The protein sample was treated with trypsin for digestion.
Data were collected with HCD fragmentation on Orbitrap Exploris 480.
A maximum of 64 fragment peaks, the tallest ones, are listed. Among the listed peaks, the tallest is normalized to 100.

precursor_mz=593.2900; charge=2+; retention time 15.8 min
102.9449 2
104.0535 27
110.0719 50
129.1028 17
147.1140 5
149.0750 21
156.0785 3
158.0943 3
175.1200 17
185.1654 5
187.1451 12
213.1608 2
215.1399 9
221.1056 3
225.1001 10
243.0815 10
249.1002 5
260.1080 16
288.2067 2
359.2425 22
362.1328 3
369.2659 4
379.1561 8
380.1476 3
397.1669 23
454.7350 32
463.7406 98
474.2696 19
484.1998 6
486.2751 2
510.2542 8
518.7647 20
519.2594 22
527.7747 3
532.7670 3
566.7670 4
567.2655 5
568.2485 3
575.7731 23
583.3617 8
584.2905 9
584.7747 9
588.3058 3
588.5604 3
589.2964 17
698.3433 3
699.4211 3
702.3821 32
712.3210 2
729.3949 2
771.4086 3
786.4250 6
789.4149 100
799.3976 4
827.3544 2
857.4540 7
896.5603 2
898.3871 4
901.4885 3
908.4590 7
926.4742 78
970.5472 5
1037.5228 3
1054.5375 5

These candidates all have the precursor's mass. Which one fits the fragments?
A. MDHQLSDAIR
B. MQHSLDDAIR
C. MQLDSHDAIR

It is B, MQHSLDDAIR. How many b and y ions match? 8 for A, 14 for B and 11 for C.

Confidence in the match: 99%
Fragment ions:
- 175.12: y1
- 288.21: y2
- 359.24: y3
- 474.27: y4
- 589.30: y5
- 702.38: y6
- 789.41: y7
- 926.47: y8
- 463.74: y8^2
- 1054.54: y9
- 527.77: y9^2
- 260.11: b2
- 397.17: b3
- 484.20: b4
- 158.09: y1-NH3
- 771.41: y7-H2O
- 908.46: y8-H2O
- 454.74: y8-H2O^2
- 518.76: y9-H2O^2
- 519.26: y9-NH3^2
- 243.08: b2-NH3
- 379.16: b3-H2O
- 584.29: precursor-H2O^2
- 584.77: precursor-NH3^2
- 225.10: int(HS)
- 104.05: imm(M)
- 110.07: imm(H)